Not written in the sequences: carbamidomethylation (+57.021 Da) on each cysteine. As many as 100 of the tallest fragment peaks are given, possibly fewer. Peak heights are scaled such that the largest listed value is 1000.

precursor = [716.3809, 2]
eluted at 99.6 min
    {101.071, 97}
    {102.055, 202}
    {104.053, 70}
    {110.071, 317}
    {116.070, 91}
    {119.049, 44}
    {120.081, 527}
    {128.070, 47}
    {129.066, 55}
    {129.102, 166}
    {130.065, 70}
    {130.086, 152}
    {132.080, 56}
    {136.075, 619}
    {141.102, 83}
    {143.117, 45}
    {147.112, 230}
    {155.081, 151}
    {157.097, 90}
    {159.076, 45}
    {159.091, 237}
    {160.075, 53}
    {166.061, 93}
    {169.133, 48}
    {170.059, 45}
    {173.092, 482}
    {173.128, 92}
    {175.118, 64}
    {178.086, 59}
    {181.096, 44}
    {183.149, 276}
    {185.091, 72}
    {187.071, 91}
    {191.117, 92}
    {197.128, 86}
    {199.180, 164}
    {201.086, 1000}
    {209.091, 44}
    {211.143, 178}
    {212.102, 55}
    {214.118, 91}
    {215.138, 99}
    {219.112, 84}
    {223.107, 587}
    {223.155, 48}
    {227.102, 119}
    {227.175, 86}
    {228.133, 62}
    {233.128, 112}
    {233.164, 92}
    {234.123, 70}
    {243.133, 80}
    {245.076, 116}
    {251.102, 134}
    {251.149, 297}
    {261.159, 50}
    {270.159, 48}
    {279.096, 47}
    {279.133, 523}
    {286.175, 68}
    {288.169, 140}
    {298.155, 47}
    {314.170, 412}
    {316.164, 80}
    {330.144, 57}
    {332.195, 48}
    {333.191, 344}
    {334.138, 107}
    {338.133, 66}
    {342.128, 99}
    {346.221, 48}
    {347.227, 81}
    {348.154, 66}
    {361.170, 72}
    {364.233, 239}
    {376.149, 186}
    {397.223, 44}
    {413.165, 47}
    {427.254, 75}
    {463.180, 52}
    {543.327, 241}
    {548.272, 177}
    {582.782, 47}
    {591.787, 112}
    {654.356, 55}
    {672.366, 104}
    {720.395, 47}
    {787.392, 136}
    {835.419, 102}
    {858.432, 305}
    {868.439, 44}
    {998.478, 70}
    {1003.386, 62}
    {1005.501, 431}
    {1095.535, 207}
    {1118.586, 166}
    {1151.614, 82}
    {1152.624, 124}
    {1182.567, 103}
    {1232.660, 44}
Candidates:
  AEILFADEPIWK (prob. 99%)
Mods: none
Calculated mass: 1430.7446 Da
Explained intensity: 41%
Cleavages seen: 9 of 11
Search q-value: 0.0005
Explained peaks: 102.055: Imm-E; 120.081: Imm-F; 129.102: y1-H2O; 130.086: y1-NH3; 147.112: y1; 159.091: Imm-W; 173.092: a2; 201.086: b2; 286.175: a3; 314.170: b3; 316.164: y2-NH3; 332.195: int. LFA; 333.191: y2; 334.138: int. FAD; 342.128: int. DEP; 397.223: int. PIW; 413.165: int. ADEP; 427.254: b4; 463.180: int. FADE; 543.327: y4; 654.356: y5-H2O; 672.366: y5; 787.392: y6; 858.432: y7; 1005.501: y8; 1118.586: y9
Likely co-fragmented peptide: SYSPYDMLESIK [z=2] - 251.102: b2; 338.133: b3; 347.227: y3; 720.395: y6; 835.419: y7; 998.478: y8; 1095.535: y9; 1182.567: y10

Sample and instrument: The biological source of the sample is Brugia malayi. Digestion enzyme: trypsin. The peptide ions were fragmented by HCD; the mass spectrometer was Q Exactive.